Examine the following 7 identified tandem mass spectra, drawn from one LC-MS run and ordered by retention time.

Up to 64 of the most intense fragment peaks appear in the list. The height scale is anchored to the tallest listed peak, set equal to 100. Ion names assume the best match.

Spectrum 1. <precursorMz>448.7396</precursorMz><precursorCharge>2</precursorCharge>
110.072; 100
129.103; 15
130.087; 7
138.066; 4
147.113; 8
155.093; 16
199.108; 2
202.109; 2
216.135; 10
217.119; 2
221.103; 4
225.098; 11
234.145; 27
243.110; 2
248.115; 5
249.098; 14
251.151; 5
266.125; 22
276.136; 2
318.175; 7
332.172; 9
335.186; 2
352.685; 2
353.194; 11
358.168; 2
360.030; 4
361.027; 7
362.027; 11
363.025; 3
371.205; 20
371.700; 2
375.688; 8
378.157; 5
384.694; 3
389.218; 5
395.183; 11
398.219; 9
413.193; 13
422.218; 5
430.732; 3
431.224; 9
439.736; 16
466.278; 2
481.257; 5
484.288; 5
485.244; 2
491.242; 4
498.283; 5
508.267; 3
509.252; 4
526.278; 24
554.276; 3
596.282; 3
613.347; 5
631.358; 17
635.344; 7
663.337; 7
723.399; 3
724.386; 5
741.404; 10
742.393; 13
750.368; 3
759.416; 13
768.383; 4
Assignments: 147.11 y1+ +K, 234.15 y2+ +S, 371.21 y3+ +H, 484.29 y4+ +L, 631.36 y5+ +F, 759.42 y6+ +Q, 266.13 b2+ +HQ, 413.19 b3+ +F, 526.28 b4+ +L, 663.34 b5+ +H, 332.17 b5++, 750.37 b6+ +S, 375.69 b6++, 129.10 y1-H2O+, 130.09 y1-NH3+, 216.14 y2-H2O+, 217.12 y2-NH3+, 353.19 y3-H2O+, 466.28 y4-H2O+, 613.35 y5-H2O+, 741.40 y6-H2O+, 742.39 y6-NH3+, 371.70 y6-NH3++, 248.12 b2-H2O+, 249.10 b2-NH3+, 395.18 b3-H2O+, 508.27 b4-H2O+, 509.25 b4-NH3+, 498.28 a4+, 635.34 a5+, 439.74 precursor-H2O++, 225.10 int HS, 251.15 int LH, 276.14 int QF, 389.22 int QFL, 398.22 int FLH, 110.07 imm H
Best candidate: HQFLHSK - 99%

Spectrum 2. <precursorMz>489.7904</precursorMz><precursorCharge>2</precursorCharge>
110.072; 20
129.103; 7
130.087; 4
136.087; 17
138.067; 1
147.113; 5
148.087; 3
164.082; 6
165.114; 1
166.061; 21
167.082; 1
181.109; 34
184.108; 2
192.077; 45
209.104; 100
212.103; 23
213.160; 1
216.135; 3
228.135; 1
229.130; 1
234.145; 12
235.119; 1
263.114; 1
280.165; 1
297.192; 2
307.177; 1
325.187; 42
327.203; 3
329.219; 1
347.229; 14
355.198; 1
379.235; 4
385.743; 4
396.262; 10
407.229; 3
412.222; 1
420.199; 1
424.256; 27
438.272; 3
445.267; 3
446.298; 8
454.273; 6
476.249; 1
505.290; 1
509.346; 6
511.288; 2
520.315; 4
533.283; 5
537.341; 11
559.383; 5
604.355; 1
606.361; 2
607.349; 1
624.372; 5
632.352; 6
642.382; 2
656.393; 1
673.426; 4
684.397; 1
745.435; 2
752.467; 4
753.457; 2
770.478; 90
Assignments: 147.11 y1+ +K, 234.15 y2+ +S, 347.23 y3+ +L, 446.30 y4+ +V, 559.38 y5+ +L, 673.43 y6+ +N, 770.48 y7+ +P, 385.74 y7++, 454.27 y8++ +H, 209.10 b2+ +AH, 420.20 b4+ +PN, 533.28 b5+ +L, 632.35 b6+ +V, 745.44 b7+ +L, 129.10 y1-H2O+, 130.09 y1-NH3+, 216.14 y2-H2O+, 329.22 y3-H2O+, 656.39 y6-NH3+, 752.47 y7-H2O+, 753.46 y7-NH3+, 445.27 y8-H2O++, 181.11 a2+, 505.29 a5+, 604.36 a6+, 184.11 int PN-CO, 212.10 int PN, 213.16 int LV, 228.14 int NL, 235.12 int HP, 325.19 int PNL, 327.20 int NLV, 424.26 int PNLV, 537.34 int PNLVL, 624.37 int PNLVLS, 110.07 imm H
Best candidate: AHPNLVLSK - 99%

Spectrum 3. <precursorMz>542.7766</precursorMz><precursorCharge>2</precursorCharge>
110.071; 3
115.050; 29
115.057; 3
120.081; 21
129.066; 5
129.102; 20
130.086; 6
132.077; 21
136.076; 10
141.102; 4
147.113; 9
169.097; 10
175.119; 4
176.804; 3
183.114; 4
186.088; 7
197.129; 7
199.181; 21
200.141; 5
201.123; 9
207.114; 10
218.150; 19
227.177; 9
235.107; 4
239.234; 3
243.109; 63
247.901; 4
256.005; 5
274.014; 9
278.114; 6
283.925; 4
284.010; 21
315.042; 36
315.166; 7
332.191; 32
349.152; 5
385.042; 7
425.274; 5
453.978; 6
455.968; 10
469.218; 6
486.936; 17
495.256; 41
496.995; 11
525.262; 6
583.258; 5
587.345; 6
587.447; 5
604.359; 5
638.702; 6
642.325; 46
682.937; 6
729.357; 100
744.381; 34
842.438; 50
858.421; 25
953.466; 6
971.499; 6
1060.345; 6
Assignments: 147.11 y1+ +K, 218.15 y2+ +A, 332.19 y3+ +N, 495.26 y4+ +Y, 642.33 y5+ +F, 729.36 y6+ +S, 842.44 y7+ +L, 115.05 b2+ +GG, 243.11 b3+ +Q, 129.10 y1-H2O+, 130.09 y1-NH3+, 200.14 y2-H2O+, 201.12 y2-NH3+, 315.17 y3-NH3+, 953.47 y8-NH3+, 186.09 int GQ, 207.11 int SF-CO, 235.11 int SF, 278.11 int YN, 349.15 int YNA, 120.08 imm F, 136.08 imm Y
Best candidate: GGQLSFYNAK - 99%

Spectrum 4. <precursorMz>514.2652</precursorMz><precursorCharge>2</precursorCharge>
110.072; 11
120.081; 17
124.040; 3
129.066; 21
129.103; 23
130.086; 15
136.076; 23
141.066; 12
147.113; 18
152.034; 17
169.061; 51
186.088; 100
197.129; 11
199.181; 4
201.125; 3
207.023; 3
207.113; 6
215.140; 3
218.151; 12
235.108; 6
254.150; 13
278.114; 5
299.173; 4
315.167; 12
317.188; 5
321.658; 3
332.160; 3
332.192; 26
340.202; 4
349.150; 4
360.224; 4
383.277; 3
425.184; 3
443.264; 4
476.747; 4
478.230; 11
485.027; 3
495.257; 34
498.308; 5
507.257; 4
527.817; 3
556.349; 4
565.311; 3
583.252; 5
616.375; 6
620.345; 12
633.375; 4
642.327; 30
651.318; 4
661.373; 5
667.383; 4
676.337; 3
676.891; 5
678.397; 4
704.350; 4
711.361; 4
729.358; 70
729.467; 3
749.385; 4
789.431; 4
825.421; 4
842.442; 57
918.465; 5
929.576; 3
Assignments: 147.11 y1+ +K, 218.15 y2+ +A, 332.19 y3+ +N, 495.26 y4+ +Y, 642.33 y5+ +F, 729.36 y6+ +S, 842.44 y7+ +L, 186.09 b2+ +GQ, 299.17 b3+ +L, 129.10 y1-H2O+, 130.09 y1-NH3+, 201.13 y2-NH3+, 315.17 y3-NH3+, 478.23 y4-NH3+, 825.42 y7-NH3+, 476.75 y8-H2O++, 169.06 b2-NH3+, 207.11 int SF-CO, 235.11 int SF, 278.11 int YN, 349.15 int YNA, 425.18 int FYN, 120.08 imm F, 136.08 imm Y
Best candidate: GQLSFYNAK - 99%

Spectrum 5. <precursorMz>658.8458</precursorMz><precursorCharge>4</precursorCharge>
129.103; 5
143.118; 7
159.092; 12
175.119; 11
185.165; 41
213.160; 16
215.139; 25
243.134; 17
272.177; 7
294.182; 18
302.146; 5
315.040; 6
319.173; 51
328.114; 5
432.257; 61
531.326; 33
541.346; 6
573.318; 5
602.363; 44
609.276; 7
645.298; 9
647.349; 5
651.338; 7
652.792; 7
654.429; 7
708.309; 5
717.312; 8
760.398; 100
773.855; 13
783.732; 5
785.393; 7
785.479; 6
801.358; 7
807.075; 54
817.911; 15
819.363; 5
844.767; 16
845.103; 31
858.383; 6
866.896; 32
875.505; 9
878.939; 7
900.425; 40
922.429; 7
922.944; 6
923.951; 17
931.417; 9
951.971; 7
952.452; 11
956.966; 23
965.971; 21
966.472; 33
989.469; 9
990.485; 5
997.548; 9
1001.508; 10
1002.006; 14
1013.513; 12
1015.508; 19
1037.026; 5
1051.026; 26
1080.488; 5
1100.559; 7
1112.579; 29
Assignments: 175.12 y1+ +R, 319.17 y3+ +GS, 432.26 y4+ +L, 531.33 y5+ +V, 602.36 y6+ +A, 647.35 y12++, 760.40 y14++ +PE, 817.91 y15++ +D, 923.95 y17++ +PD, 989.47 y18++ +M, 922.94 b16++, 302.15 y3-NH3+, 185.17 int VL-CO, 213.16 int VL, 328.11 int PDD, 645.30 int PERFD
Best candidate: GDIKKIMPDDPERFDSSVAVLGSR - 90%

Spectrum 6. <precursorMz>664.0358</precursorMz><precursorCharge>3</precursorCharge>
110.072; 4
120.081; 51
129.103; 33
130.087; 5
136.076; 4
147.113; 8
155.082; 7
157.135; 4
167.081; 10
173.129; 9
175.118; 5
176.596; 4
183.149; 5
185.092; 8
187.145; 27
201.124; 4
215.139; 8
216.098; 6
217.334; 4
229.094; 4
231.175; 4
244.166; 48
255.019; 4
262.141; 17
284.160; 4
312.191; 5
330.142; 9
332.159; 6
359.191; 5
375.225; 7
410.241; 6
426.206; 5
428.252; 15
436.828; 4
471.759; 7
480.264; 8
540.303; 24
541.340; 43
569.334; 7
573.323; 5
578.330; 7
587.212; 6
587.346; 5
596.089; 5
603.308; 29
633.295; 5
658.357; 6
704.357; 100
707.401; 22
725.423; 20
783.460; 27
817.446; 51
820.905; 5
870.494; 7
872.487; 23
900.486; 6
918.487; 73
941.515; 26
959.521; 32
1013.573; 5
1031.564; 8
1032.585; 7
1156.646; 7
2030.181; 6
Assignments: 147.11 y1+ +K, 262.14 y2+ +D, 375.23 y3+ +L, 603.31 y5+ +NN, 704.36 y6+ +T, 817.45 y7+ +L, 918.49 y8+ +T, 1031.56 y9+ +L, 428.25 b4+, 541.34 b5+ +L, 725.42 b7+ +PS, 872.49 b8+ +F, 959.52 b9+ +S, 480.26 b9++, 129.10 y1-H2O+, 130.09 y1-NH3+, 900.49 y8-H2O+, 1013.57 y9-H2O+, 410.24 b4-H2O+, 707.40 b7-H2O+, 941.52 b9-H2O+, 471.76 b9-NH3++, 1156.65 b11-NH3+, 578.33 b11-H2O++, 658.36 precursor-NH3+++, 167.08 int PS-H2O, 173.13 int SL-CO, 185.09 int PS, 187.15 int LT-CO, 201.12 int SL, 215.14 int LT, 216.10 int TN, 229.09 int NN, 330.14 int TNN, 332.16 int PSF, 120.08 imm F
Best candidate: KALDLPSFSLTLTNNLDK - 99%

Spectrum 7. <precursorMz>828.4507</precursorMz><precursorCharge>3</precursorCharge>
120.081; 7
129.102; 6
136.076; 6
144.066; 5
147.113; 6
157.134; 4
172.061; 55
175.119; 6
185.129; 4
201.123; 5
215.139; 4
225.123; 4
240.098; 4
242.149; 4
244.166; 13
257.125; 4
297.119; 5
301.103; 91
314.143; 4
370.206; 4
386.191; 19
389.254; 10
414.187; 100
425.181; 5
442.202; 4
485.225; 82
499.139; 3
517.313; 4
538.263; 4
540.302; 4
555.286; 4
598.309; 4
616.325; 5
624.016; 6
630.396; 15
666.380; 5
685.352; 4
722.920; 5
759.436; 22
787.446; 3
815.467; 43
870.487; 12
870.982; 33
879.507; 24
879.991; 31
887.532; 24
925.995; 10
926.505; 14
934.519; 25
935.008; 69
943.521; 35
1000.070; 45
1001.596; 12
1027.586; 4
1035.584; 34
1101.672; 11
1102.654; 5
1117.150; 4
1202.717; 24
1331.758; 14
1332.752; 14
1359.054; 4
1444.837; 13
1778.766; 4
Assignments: 175.12 y1+ +R, 389.25 y3+ +TL, 517.31 y4+ +Q, 630.40 y5+ +L, 759.44 y6+ +E, 887.53 y7+ +K, 1101.67 y9+ +TL, 1202.72 y10+ +T, 1331.76 y11+ +E, 666.38 y11++, 1444.84 y12+ +L, 722.92 y12++, 815.47 y14++ +GQ, 943.52 y16++ +QQ, 1000.07 y17++ +I, 1035.58 y18++ +A, 172.06 b1+ +[+42.0106]-E, 301.10 b2+ +E, 414.19 b3+ +L, 485.23 b4+ +A, 598.31 b5+ +I, 870.49 y15-H2O++, 870.98 y15-NH3++, 934.52 y16-H2O++, 935.01 y16-NH3++, 144.07 a1+, 386.19 a3+, 157.13 int LA-CO, 185.13 int LA, 215.14 int TL, 242.15 int IQ, 257.13 int QQ, 1332.75 y11+ isotope
Best candidate: [+42.0106]-EELAIQQGQLETTLKELQTLR - 99%

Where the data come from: The material is from Homo sapiens. Note that fragmentation was by HCD.